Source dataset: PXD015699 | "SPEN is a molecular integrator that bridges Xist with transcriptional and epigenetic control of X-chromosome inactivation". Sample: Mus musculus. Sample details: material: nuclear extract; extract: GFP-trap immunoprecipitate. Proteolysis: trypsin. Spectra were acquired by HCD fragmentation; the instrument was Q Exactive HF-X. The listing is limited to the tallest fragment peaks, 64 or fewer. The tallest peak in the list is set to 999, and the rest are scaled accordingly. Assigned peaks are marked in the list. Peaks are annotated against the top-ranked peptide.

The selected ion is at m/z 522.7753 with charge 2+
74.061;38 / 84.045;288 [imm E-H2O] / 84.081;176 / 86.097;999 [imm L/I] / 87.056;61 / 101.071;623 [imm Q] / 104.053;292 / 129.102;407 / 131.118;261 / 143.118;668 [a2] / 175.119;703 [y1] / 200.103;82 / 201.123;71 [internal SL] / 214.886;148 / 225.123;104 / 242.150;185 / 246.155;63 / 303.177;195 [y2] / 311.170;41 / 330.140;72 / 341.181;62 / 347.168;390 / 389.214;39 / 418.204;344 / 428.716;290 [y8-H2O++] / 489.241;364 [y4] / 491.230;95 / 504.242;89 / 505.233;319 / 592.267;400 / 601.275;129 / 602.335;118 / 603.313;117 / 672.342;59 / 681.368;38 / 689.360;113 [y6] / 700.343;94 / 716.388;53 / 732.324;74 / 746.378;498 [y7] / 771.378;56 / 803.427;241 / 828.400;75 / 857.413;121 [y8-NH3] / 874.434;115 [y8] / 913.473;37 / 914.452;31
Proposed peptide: GLQGSLGEQR (confident)
Modified residues: none; Elemental formula: C42H73N15O16; Monoisotopic mass: 1043.5360 Da; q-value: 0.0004; Precursor neutral mass: 1043.536 Da
Likely also present: LQSIVDNQK (2+, m/z 522.79): b2 242.150, y3 389.214, y4 504.242, y5 603.313, y7 803.427